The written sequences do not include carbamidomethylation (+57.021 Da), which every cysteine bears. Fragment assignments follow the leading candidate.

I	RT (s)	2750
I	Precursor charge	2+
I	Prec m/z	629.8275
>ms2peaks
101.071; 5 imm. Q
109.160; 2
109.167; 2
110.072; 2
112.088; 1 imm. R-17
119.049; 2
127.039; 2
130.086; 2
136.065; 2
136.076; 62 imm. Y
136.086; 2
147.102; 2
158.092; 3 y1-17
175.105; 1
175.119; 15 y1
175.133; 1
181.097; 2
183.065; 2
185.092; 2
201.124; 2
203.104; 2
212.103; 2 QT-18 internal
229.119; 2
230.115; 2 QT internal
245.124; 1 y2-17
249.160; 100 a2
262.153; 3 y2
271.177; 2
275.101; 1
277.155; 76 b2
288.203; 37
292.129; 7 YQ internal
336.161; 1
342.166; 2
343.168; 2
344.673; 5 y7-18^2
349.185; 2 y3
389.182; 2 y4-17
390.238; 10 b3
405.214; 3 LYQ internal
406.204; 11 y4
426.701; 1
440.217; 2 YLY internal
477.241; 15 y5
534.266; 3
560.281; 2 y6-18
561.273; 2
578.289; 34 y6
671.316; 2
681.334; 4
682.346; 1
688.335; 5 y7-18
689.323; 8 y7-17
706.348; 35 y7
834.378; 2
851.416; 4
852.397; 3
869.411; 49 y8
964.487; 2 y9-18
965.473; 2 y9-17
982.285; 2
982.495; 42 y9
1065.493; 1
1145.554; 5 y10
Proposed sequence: LYLYQTAGSSR (prob. 0.99)
Modifications: none
Formula: C56H87N15O18
Matched intensity: 83%
Bonds covered: 10 of 10
Organism: Chlamydomonas reinhardtii
Residues whose order the peaks leave open: none

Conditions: The sample comes from Chlamydomonas reinhardtii. Enzyme used for proteolysis: trypsin. How were the spectra acquired? On Q Exactive HF, using HCD.